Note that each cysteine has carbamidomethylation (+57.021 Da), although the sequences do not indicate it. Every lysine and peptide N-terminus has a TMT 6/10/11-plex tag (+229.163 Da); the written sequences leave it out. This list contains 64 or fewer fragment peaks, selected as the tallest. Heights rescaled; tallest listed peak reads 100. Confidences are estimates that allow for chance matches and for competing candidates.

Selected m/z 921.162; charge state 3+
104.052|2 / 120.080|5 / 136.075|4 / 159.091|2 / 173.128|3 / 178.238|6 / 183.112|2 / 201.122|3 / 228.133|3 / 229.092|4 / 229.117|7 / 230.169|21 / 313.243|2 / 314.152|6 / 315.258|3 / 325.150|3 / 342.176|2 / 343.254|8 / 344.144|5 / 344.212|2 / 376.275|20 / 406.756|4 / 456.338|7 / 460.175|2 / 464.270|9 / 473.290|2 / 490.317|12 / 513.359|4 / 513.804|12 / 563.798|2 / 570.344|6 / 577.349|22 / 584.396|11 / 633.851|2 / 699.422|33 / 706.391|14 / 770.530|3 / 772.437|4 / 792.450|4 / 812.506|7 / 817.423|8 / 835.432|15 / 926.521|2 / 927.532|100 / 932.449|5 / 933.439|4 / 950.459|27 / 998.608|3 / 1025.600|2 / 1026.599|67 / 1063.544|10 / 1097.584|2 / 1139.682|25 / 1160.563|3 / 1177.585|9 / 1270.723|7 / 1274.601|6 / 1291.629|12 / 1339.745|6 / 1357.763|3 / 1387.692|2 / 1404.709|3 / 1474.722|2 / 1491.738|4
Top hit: ILGADLDVIMSLNNLDEESNK, very strong
Modifications: only the fixed ones; Formula: C113[13C]8H203N27[15N]2O41S; Theoretical neutral mass: 2760.4621 Da; Precursor neutral mass: 2760.464 Da
Fragment ions:
* 927.532 = b7
* 1026.599 = b8
* 699.422 = b5
* 950.459 = y6
* 1139.682 = b9
* 577.349 = y3
* 230.169 = whole tag
* 376.275 = y1
* 835.432 = y5
* 706.391 = y4
* 1291.629 = y9
* 490.317 = y2
* 584.396 = b4
* 1063.544 = y7
* 1177.585 = y8
* 817.423 = y5-H2O
* 343.254 = b1
* 812.506 = b6
* 1270.723 = b10
* 229.117 = internal-DL
* 456.338 = b2
* 1339.745 = b11-H2O
* 1274.601 = y9-NH3
* 344.144 = internal-DLD
* 932.449 = y6-H2O
* 229.092 = internal-NN
* 933.439 = y6-NH3
* 513.359 = b3
* 1491.738 = y11
* 201.122 = internal-SL
* 1357.763 = b11
* 1404.709 = y10
* 1160.563 = y8-NH3
* 228.133 = internal-LN
* 998.608 = a8
* 315.258 = a1
* 173.128 = internal-SL-CO
* 342.176 = internal-LNN
* 473.290 = y2-NH3
* 104.052 = immonium M
* 183.112 = internal-SL-H2O
* 1474.722 = y11-NH3
* 1387.692 = y10-NH3

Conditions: Taxonomy: Felis catus. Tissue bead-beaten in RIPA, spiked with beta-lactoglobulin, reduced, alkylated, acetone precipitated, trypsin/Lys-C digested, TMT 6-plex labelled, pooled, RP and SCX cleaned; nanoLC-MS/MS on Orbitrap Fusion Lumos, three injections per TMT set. Recorded for this sample: material: kidney cortex. The enzyme used for digestion was trypsin. The mass spectrometer was Orbitrap Fusion Lumos.